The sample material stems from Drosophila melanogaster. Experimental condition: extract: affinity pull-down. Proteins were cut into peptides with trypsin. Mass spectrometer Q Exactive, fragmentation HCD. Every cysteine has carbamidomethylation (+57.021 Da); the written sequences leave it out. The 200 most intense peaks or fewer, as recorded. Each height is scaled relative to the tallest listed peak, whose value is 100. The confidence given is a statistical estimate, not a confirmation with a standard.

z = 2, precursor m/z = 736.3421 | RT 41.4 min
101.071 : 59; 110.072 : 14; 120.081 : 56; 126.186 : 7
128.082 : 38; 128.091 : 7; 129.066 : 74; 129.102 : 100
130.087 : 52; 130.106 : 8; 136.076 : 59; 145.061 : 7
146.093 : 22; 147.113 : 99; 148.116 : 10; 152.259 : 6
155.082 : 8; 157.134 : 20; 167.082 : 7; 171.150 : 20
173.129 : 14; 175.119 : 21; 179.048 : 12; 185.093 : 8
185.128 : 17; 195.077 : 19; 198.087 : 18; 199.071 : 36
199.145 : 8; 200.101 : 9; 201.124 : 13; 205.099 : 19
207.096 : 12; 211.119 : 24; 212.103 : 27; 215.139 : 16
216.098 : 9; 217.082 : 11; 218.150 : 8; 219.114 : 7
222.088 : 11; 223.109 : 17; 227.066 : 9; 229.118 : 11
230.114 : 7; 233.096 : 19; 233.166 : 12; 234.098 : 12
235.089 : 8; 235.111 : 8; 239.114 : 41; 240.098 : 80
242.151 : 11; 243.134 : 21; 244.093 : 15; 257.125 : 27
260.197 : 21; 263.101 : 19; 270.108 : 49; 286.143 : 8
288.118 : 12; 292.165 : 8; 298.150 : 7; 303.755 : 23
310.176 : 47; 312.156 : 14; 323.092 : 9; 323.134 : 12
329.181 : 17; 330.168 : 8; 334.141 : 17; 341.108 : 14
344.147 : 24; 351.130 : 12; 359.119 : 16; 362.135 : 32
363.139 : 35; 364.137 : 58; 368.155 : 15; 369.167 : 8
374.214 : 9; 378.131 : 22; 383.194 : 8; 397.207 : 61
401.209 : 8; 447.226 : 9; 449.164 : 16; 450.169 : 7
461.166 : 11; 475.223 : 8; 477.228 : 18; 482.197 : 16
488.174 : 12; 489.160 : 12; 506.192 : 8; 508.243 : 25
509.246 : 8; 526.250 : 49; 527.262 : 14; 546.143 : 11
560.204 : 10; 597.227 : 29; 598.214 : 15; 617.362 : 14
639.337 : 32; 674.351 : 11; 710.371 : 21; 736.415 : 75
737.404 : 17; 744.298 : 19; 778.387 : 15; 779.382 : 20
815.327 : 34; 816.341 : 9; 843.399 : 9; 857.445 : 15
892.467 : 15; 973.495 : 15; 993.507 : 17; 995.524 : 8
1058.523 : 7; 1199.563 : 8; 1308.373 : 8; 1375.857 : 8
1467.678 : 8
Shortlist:
- QQQDDFAIESYK [99%]
Chemical formula: C64H94N16O24 | Intensity explained: 43% | Bond coverage: 8 of 11 | Protein match: Acetyl-CoA acetyltransferase 1, isoform A (Acat1, Q9W3N9) | Location: 192-203 | Neutral mass: 1470.670 Da
Matched peaks: 101.071 [a(1)], 120.081 [immonium F], 129.102 [y(1)-H2O], 130.087 [y(1)-NH3], 130.106 [y(1)-H2O M+1], 136.076 [immonium Y], 147.113 [y(1)], 148.116 [y(1) M+1], 239.114 [b(2)-H2O], 240.098 [b(2)-NH3], 257.125 [b(2)], 292.165 [y(2)-H2O], 310.176 [y(2)], 312.156 [int IES-H2O], 330.168 [int IES], 334.141 [int DFA], 359.119 [int QDD], 368.155 [b(3)-NH3], 378.131 [int DDF], 397.207 [y(3)], 447.226 [int DFAI], 449.164 [int DDFA], 450.169 [int DDFA M+1], 482.197 [b(4)-H2O], 506.192 [int QDDF], 508.243 [y(4)-H2O], 509.246 [y(4)-H2O M+1], 526.250 [y(4)], 597.227 [b(5)-H2O], 598.214 [b(5)-NH3], 639.337 [y(5)], 710.371 [y(6)], 744.298 [b(6)-H2O], 815.327 [b(7)-H2O], 857.445 [y(7)]